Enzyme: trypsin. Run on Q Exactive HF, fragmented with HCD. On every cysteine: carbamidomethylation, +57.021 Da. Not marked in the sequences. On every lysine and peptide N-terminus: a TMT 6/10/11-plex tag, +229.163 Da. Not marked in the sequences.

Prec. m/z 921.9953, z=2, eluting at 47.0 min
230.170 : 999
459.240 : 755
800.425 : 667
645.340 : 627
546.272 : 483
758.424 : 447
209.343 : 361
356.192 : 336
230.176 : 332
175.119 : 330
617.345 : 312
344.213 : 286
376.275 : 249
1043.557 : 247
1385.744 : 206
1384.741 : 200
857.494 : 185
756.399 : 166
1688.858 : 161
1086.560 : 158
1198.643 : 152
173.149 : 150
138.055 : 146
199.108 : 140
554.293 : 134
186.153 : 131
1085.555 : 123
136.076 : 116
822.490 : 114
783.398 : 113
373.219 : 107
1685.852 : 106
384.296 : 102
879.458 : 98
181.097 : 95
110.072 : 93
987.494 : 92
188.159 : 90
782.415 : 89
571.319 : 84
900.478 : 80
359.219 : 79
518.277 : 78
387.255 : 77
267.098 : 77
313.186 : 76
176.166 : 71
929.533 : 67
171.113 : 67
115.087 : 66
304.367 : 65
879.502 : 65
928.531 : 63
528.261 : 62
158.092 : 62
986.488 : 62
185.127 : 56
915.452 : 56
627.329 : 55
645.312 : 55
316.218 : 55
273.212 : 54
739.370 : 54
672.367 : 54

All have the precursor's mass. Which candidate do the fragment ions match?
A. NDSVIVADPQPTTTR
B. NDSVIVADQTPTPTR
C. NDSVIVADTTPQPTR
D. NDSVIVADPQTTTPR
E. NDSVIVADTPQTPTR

NDSVIVADQTPTPTR, candidate B.

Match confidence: secure
Fragment matches:
cleaved tag: 230.170
b2: 459.240
y7: 800.425
b4: 645.340
b3: 546.272
b5: 758.424
y3-NH3: 356.192
y1: 175.119
a4: 617.345
b1: 344.213
b8: 1043.557
y13 iso1: 1385.744
y13: 1384.741
b6: 857.494
y10 iso1: 1086.560
y11: 1198.643
internal TP: 199.108
y5-NH3: 554.293
y10: 1085.555
y7-NH3: 783.398
y3: 373.219
internal TP-H2O: 181.097
y7-H2O: 782.415
y5: 571.319
a3: 518.277
b7 iso1: 929.533
internal VA: 171.113
b7: 928.531
b3-H2O: 528.261
y1-NH3: 158.092
y9: 986.488
y8: 915.452
b4-H2O: 627.329
a1: 316.218
y6: 672.367